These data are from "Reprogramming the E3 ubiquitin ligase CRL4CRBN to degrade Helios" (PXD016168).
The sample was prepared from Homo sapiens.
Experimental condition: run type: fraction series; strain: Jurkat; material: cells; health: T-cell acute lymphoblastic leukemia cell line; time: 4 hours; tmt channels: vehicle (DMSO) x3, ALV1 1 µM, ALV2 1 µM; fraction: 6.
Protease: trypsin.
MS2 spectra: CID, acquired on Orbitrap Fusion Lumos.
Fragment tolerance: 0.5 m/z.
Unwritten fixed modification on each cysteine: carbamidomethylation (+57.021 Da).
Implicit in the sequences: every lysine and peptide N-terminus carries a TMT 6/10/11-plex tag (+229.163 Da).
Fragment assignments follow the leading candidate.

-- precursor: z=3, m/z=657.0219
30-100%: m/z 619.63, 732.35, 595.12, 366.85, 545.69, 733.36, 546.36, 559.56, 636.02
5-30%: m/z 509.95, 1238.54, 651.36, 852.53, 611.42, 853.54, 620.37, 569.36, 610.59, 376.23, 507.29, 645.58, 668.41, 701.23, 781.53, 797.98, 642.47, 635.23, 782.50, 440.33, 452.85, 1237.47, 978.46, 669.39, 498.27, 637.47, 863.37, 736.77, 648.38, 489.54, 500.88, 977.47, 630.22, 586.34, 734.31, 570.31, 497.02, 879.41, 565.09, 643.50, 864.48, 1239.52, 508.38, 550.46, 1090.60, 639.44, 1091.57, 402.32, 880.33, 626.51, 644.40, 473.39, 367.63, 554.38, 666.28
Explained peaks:
y1 +K: 376.23
y2 +M: 507.29
y3 +Q: 635.23
y4 +P: 732.35
y4²⁺: 366.85
y5 +M[+15.9949]: 879.41
y5²⁺: 440.33
y6²⁺ +L: 497.02
b6: 863.37
b7 +N: 977.47
b7²⁺: 489.54
b8 +L: 1090.60
b8²⁺: 545.69
b9 +M[+15.9949]: 1237.47
b9²⁺: 619.63
y8²⁺ or b9-H2O²⁺: 610.59
prec-H2O³⁺: 651.36
y2 isotope: 508.38
b6 isotope: 864.48
Proposed peptide: VGGCFLNLM[+15.9949]PQMK
P(correct): 0.99
Mods: oxidation on M9 | Precursor error: +1.9 ppm | Cleavages seen: 7 of 12 | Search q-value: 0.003 | Species: Homo sapiens | Neutral mass: 1968.044 Da | Order not fixed by the main ion series: V1-L6